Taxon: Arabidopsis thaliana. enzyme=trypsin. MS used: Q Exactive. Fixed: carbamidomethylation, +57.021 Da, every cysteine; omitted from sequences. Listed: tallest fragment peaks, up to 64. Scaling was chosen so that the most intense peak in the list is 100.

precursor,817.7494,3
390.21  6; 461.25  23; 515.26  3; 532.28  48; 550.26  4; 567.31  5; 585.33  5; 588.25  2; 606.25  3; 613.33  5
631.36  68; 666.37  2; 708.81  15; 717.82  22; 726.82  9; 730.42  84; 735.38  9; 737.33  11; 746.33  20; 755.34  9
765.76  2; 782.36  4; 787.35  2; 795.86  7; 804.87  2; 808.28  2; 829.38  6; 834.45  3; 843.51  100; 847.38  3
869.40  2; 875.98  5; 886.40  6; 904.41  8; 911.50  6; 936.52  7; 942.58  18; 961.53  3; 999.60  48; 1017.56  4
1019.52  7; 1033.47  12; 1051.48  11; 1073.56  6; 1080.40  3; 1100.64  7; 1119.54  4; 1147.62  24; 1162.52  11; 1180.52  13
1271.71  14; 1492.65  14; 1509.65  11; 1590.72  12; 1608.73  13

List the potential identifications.
- QLLTEM(+15.99)DGFEGNTGVIVVAATNR | 99%

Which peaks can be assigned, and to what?
390.21: y3, 461.25: y4, 532.28: y5, 631.36: y6, 730.42: y7, 843.51: y8, 942.58: y9, 999.60: y10, 1100.64: y11, 1271.71: y13, 585.33: b5, 847.38: b7, 904.41: b8, 1051.48: b9, 1180.52: b10, 1509.65: b14, 1608.73: b15, 515.26: y5-NH3, 567.31: b5-H2O, 829.38: b7-H2O, 886.40: b8-H2O, 1033.47: b9-H2O, 1162.52: b10-H2O, 1492.65: b14-NH3, 1590.72: b15-H2O

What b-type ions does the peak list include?
b5, b7, b8, b9, b10, b14 and b15.

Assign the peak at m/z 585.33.
You are looking at b5 at m/z 585.33, which corresponds to the first 5 residues (QLLTE), charge 1+.

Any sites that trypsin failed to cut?
Zero missed sites.

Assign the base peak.
The m/z 843.51 peak is y8, meaning the last 8 residues (IVVAATNR), charge 1+.